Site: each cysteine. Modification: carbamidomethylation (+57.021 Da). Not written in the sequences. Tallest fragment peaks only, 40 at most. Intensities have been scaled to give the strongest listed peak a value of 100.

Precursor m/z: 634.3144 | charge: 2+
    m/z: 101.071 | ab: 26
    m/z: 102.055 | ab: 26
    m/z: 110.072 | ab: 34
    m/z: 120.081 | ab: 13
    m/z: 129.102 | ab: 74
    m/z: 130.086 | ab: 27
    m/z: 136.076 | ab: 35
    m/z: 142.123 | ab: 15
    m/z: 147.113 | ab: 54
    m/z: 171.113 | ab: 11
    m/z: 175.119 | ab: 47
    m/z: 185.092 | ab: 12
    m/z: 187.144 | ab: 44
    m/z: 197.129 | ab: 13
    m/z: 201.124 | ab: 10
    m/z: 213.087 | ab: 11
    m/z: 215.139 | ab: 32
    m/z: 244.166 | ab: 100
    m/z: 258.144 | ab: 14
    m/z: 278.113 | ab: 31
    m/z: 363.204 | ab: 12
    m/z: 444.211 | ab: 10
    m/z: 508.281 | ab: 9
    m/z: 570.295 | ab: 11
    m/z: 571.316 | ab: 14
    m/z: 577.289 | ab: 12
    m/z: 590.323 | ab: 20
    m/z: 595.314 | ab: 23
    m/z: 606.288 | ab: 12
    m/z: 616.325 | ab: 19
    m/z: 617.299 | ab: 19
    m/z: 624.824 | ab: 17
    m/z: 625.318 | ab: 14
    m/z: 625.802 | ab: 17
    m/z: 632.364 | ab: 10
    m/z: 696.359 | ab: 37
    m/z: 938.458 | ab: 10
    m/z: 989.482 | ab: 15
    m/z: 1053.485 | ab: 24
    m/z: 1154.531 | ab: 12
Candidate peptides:
- LTDNQTSTM[+15.9949]IK: 99%
PTMs: oxidation on M9
Molecular formula: C51H90N14O21S
Precursor mass error: +1.3 ppm
Bond coverage: 8 of 10
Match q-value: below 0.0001
Observed mass: 1266.614 Da
Order not shown by the fragments: T8-I10
Peaks accounted for:
    m/z: 101.071 | ab: 26 | id: Q immonium
    m/z: 102.055 | ab: 26 | id: ?
    m/z: 110.072 | ab: 34 | id: ?
    m/z: 120.081 | ab: 13 | id: ?
    m/z: 129.102 | ab: 74 | id: y_1-H2O
    m/z: 130.086 | ab: 27 | id: y_1-NH3
    m/z: 136.076 | ab: 35 | id: ?
    m/z: 142.123 | ab: 15 | id: ?
    m/z: 147.113 | ab: 54 | id: y_1
    m/z: 171.113 | ab: 11 | id: ?
    m/z: 175.119 | ab: 47 | id: ?
    m/z: 185.092 | ab: 12 | id: ?
    m/z: 187.144 | ab: 44 | id: a_2
    m/z: 197.129 | ab: 13 | id: b_2-H2O
    m/z: 201.124 | ab: 10 | id: ?
    m/z: 213.087 | ab: 11 | id: ?
    m/z: 215.139 | ab: 32 | id: b_2
    m/z: 244.166 | ab: 100 | id: ?
    m/z: 258.144 | ab: 14 | id: ?
    m/z: 278.113 | ab: 31 | id: ?
    m/z: 363.204 | ab: 12 | id: ?
    m/z: 444.211 | ab: 10 | id: b_4
    m/z: 508.281 | ab: 9 | id: y_4
    m/z: 570.295 | ab: 11 | id: ?
    m/z: 571.316 | ab: 14 | id: ?
    m/z: 577.289 | ab: 12 | id: ?
    m/z: 590.323 | ab: 20 | id: ?
    m/z: 595.314 | ab: 23 | id: y_5
    m/z: 606.288 | ab: 12 | id: ?
    m/z: 616.325 | ab: 19 | id: ?
    m/z: 617.299 | ab: 19 | id: ?
    m/z: 624.824 | ab: 17 | id: ?
    m/z: 625.318 | ab: 14 | id: precursor-H2O^2+
    m/z: 625.802 | ab: 17 | id: precursor-NH3^2+
    m/z: 632.364 | ab: 10 | id: y_6-CH4SO
    m/z: 696.359 | ab: 37 | id: y_6
    m/z: 938.458 | ab: 10 | id: y_8
    m/z: 989.482 | ab: 15 | id: ?
    m/z: 1053.485 | ab: 24 | id: y_9
    m/z: 1154.531 | ab: 12 | id: y_10

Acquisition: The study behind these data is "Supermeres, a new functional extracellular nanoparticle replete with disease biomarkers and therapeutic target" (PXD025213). The specimen is from Homo sapiens. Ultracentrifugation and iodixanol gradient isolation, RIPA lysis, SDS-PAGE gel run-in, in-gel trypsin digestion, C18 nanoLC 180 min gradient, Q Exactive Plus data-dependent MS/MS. Protease: trypsin. Mass spectrometer Q Exactive Plus, fragmentation HCD.